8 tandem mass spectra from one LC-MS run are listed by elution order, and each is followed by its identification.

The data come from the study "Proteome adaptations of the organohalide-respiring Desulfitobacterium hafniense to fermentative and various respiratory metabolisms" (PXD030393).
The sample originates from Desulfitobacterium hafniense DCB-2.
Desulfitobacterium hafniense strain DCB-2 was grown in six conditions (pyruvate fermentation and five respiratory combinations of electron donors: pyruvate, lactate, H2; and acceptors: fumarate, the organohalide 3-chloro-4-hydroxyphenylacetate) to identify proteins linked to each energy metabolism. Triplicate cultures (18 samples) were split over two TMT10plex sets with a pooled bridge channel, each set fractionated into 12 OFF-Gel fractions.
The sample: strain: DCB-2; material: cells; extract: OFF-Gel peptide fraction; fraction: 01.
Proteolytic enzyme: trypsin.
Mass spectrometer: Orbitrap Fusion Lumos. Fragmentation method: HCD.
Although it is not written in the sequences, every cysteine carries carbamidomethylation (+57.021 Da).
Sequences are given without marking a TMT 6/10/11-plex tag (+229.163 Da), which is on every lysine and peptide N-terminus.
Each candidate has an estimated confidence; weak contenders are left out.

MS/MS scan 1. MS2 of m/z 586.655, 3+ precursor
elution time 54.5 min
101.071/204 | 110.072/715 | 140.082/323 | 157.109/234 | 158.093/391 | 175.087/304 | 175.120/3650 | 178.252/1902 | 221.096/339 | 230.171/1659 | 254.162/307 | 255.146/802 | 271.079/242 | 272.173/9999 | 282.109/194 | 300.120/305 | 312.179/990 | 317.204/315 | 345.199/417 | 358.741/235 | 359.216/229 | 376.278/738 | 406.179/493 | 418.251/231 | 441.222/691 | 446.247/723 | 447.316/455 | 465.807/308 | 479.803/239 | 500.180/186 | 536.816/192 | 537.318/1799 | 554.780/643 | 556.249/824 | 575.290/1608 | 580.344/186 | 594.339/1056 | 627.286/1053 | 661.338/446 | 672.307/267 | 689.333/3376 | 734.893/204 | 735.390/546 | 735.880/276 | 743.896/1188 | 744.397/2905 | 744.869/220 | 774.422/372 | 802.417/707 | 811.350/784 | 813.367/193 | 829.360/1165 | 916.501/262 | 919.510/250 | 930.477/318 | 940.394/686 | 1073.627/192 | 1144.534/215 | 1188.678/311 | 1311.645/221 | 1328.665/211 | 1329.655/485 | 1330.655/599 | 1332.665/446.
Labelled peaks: {"y1-18": 157.109, "y1-17": 158.093, "y1": 175.120, "intact tag": 230.171, "y2-18": 254.162, "y2-17": 255.146, "y2": 272.173, "internal PSD-18": 282.109, "internal PSD": 300.120, "b2^2+": 358.741, "b1": 359.216, "b4^2+": 479.803, "b5^2+": 537.318, "b6^2+": 594.339, "b9-18^2+": 734.893, "b9-17^2+": 735.390, "b9^2+": 743.896, "b5": 1073.627}
Top candidate: EKIEDNPSDPR
Confidence in the match: high, 99%
PTMs: only the fixed ones
Organism: Desulfitobacterium hafniense

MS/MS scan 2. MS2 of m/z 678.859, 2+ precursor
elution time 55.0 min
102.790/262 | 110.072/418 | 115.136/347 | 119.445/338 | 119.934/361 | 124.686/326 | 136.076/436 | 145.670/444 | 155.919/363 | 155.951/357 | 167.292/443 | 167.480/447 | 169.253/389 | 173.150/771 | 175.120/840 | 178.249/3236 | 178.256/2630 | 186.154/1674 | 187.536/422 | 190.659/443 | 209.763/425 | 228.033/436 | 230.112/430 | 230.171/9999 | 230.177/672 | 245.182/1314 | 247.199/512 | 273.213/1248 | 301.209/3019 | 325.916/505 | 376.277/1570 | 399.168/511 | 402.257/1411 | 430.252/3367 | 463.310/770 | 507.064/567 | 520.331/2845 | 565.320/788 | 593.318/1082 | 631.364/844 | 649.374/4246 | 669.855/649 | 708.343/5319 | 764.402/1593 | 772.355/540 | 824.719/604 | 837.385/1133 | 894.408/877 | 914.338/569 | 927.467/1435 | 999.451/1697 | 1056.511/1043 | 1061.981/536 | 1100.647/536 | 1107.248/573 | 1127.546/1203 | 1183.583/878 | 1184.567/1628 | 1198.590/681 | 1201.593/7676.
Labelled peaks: {"immonium Y": 136.076, "intact tag": 230.171, "a1": 273.213, "b1": 301.209, "y1": 376.277, "a2": 402.257, "b2": 430.252, "y2": 463.310, "y3": 520.331, "a3": 565.320, "b3": 593.318, "y4-18": 631.364, "y4": 649.374, "parent-18^2+": 669.855, "b4": 708.343, "y5": 764.402, "b5": 837.385, "b6": 894.408, "y6": 927.467, "y7": 1056.511}
Top candidate: AEYDEGSK
Confidence in the match: high, 99%
PTMs: only the fixed ones
Organism: Desulfitobacterium hafniense

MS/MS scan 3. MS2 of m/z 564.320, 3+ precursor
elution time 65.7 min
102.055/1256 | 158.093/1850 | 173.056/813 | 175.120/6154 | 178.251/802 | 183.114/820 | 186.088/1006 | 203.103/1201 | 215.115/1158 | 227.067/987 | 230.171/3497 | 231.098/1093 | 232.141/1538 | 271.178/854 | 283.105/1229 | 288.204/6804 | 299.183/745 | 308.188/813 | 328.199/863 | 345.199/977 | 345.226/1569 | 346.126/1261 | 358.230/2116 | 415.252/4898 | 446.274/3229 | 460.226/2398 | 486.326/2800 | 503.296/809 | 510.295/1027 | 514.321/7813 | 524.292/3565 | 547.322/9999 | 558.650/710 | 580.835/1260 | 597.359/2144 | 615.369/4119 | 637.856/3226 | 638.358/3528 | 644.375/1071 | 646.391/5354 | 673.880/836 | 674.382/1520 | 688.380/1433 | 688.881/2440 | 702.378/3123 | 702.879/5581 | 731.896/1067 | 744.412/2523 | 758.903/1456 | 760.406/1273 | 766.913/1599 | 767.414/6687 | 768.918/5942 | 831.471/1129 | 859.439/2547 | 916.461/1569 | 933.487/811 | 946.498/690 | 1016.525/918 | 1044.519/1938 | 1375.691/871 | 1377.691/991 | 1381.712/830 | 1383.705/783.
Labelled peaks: {"immonium E": 102.055, "y1-17": 158.093, "y1": 175.120, "intact tag": 230.171, "y2-17": 271.178, "y2": 288.204, "b1": 345.199, "b2": 460.226, "b5^2+": 524.292, "b6^2+": 580.835, "b7^2+": 637.856, "b7^2+ isotope": 638.358, "y5": 644.375, "y9^2+": 673.880, "b8^2+": 702.378}
Top candidate: DDKTEINELR
Confidence in the match: fairly high, 90%
Could also be: DDKTELNELR [very low, 10%]
PTMs: only the fixed ones
Organism: Desulfitobacterium hafniense

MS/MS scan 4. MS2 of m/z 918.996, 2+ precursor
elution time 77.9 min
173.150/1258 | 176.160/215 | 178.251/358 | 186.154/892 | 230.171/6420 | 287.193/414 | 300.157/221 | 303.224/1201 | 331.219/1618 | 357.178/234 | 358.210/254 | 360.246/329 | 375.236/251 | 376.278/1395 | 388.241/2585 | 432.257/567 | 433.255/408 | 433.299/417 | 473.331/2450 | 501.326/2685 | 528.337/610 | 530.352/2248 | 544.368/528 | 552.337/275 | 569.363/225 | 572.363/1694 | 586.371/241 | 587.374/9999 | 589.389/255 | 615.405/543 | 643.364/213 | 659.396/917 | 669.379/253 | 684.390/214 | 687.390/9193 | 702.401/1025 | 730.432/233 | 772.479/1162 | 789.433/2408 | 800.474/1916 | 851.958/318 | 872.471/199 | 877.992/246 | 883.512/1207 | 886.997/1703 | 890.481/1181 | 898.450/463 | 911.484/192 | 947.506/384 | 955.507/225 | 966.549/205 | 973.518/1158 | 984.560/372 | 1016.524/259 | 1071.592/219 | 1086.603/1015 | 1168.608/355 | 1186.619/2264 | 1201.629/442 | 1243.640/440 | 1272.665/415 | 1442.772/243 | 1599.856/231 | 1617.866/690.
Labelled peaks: {"intact tag": 230.171, "internal LAD": 300.157, "a1": 303.224, "b1": 331.219, "internal GLAD": 357.178, "a2": 360.246, "y1": 376.278, "b2": 388.241, "y2": 433.299, "a3": 473.331, "b3": 501.326, "y3": 530.352, "a4": 544.368, "y4-18": 569.363, "b4": 572.363, "y4": 587.374, "a5": 659.396, "b5-18": 669.379, "y5-18": 684.390, "b5": 687.390, "y5": 702.401, "a6": 772.479, "y6": 789.433, "b6": 800.474, "y7-18": 872.471, "b7-64": 883.512, "parent-64^2+": 886.997, "y7": 890.481, "b7": 947.506, "y8-64": 973.518, "b8-64": 984.560, "b9-64": 1071.592, "y9-64": 1086.603, "b10-64": 1186.619, "y10-64": 1201.629, "b11-64": 1243.640, "y11-64": 1272.665, "y13-64": 1442.772}
Top candidate: TGLADLM[Oxidation]TSDGPGK
Confidence in the match: high, 99%
PTMs: oxidation on M7
Organism: Desulfitobacterium hafniense

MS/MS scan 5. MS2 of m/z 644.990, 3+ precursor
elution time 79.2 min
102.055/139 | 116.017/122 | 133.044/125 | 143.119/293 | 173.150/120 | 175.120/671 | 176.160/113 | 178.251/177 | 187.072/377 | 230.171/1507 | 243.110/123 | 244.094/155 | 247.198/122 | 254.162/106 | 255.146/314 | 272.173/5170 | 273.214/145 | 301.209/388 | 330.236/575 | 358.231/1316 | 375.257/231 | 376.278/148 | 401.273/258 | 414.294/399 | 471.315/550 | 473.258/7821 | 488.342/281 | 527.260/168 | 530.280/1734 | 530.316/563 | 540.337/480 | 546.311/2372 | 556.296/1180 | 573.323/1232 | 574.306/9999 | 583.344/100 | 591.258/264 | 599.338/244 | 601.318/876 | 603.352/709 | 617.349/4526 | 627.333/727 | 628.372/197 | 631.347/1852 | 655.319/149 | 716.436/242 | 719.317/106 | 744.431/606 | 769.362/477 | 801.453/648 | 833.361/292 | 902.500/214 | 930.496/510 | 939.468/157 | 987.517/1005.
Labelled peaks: {"immonium E": 102.055, "immonium C(cam)": 133.044, "y1": 175.120, "intact tag": 230.171, "internal GEG": 244.094, "y2-18": 254.162, "y2-17": 255.146, "y2": 272.173, "a1": 273.214, "b1": 301.209, "b2": 414.294, "b3": 471.315, "y5-64": 527.260, "y5": 591.258, "a4": 603.352, "b4": 631.347, "y6-64": 655.319, "a5": 716.436, "y6": 719.317, "b5": 744.431, "y7-64": 769.362, "b6": 801.453, "y7": 833.361, "a7": 902.500, "b7": 930.496, "y9-64": 939.468, "b8": 987.517}
Top candidate: ALGCLGEGINQGM[Oxidation]DPR
Confidence in the match: high, 99%
PTMs: oxidation on M13
Organism: Desulfitobacterium hafniense

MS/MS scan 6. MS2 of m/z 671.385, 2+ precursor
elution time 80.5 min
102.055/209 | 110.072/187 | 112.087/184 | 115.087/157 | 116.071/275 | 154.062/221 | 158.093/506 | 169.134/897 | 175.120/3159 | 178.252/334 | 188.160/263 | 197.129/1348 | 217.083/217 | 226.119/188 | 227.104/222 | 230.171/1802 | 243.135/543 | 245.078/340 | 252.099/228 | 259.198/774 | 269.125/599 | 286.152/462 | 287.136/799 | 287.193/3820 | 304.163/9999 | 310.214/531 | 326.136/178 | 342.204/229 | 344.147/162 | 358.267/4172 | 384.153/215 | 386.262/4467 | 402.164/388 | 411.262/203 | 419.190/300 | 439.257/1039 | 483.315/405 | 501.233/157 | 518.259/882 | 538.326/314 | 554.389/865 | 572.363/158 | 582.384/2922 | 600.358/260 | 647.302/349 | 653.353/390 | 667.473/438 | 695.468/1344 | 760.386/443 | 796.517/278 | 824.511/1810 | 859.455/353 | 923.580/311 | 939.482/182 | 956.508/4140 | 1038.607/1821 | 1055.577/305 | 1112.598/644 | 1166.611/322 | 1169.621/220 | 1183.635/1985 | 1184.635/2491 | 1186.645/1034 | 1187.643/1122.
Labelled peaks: {"immonium E": 102.055, "immonium R-17": 112.087, "y1-17": 158.093, "internal VP-28": 169.134, "y1": 175.120, "internal VP": 197.129, "internal DE-28": 217.083, "intact tag": 230.171, "internal IE": 243.135, "internal DE": 245.078, "a1": 259.198, "y2-18": 286.152, "y2-17": 287.136, "b1": 287.193, "y2": 304.163, "internal PVI": 310.214, "internal EVD-18": 326.136, "internal VIE": 342.204, "internal EVD": 344.147, "a2": 358.267, "b2": 386.262, "y3-17": 402.164, "y3": 419.190, "internal PVIE": 439.257, "b3": 483.315, "y4-17": 501.233, "y4": 518.259, "internal PVIEV": 538.326, "a4": 554.389, "b4": 582.384, "y5": 647.302, "internal PVIEVD": 653.353, "a5": 667.473, "b5": 695.468, "y6": 760.386, "a6": 796.517, "b6": 824.511, "y7": 859.455, "b7": 923.580, "y8-17": 939.482, "y8": 956.508, "b8": 1038.607, "y9": 1055.577}
Top candidate: GVPVIEVDER
Confidence in the match: high, 99%
PTMs: only the fixed ones
Organism: Desulfitobacterium hafniense

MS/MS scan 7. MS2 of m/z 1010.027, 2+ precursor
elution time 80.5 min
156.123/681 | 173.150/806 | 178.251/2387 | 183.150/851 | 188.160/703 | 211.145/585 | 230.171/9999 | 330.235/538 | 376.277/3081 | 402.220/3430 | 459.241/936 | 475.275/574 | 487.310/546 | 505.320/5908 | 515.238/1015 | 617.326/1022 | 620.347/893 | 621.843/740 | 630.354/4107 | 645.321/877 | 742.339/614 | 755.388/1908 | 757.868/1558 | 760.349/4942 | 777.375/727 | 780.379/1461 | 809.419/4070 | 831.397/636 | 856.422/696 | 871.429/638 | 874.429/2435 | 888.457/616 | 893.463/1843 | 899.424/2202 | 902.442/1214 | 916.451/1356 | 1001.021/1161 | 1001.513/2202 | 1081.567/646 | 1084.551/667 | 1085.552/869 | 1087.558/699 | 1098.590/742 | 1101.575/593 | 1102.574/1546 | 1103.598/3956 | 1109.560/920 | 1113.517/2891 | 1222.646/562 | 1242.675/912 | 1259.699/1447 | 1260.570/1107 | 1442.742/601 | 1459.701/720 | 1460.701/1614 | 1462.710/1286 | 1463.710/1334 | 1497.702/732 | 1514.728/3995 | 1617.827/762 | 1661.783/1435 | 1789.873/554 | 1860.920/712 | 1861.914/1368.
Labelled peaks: {"internal PI-28": 183.150, "internal PI": 211.145, "intact tag": 230.171, "y1": 376.277, "b2": 402.220, "b3": 459.241, "y2-18": 487.310, "y2": 505.320, "internal GWDR": 515.238, "a4": 617.326, "y3": 620.347, "y8-17^2+": 621.843, "y8^2+": 630.354, "b4": 645.321, "b5-18": 742.339, "b11^2+": 757.868, "b5": 760.349, "y4": 780.379, "y11^2+": 809.419, "a6": 888.457, "y5": 893.463, "b6-17": 899.424, "b6": 916.451, "parent-18^2+": 1001.021, "parent-17^2+": 1001.513, "y7": 1103.598, "b8-17": 1109.560, "b9-17": 1222.646, "y8-17": 1242.675, "y8": 1259.699, "b11-17": 1497.702, "b11": 1514.728, "y11": 1617.827}
Top candidate: GDGWDRPILCDEK
Confidence in the match: high, 99%
PTMs: only the fixed ones
Organism: Desulfitobacterium hafniense

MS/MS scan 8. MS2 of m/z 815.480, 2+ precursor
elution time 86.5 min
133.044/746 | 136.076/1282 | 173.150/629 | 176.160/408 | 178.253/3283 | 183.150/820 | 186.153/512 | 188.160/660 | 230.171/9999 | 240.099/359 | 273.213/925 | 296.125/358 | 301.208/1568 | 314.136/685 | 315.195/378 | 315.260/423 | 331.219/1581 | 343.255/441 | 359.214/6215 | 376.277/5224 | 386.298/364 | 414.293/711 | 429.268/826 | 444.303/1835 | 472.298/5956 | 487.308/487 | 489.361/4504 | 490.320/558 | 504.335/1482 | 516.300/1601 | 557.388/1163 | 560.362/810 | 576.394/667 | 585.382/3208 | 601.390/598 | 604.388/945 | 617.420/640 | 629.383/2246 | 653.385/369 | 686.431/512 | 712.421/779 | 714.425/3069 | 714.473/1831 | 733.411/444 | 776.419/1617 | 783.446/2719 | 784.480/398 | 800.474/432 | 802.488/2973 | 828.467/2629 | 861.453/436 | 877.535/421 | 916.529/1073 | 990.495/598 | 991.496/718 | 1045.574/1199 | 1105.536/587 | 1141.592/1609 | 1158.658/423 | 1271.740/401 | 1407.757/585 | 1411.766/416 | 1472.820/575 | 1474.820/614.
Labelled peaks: {"intact tag": 230.171, "internal PTD-18": 296.125, "internal PTD": 314.136, "a1": 331.219, "b1": 359.214, "y1": 376.277, "a2": 444.303, "b2": 472.298, "y2": 489.361, "a3": 557.388, "b3": 585.382, "y3": 604.388, "a4": 686.431, "b4": 714.425, "y5-18": 784.480, "a5": 800.474, "y5": 802.488, "b5": 828.467, "y6": 916.529, "y7": 1045.574, "b8": 1141.592, "y8": 1158.658, "y9": 1271.740}
Top candidate: ELIENPTDIK
Confidence in the match: high, 99%
PTMs: only the fixed ones
Organism: Desulfitobacterium hafniense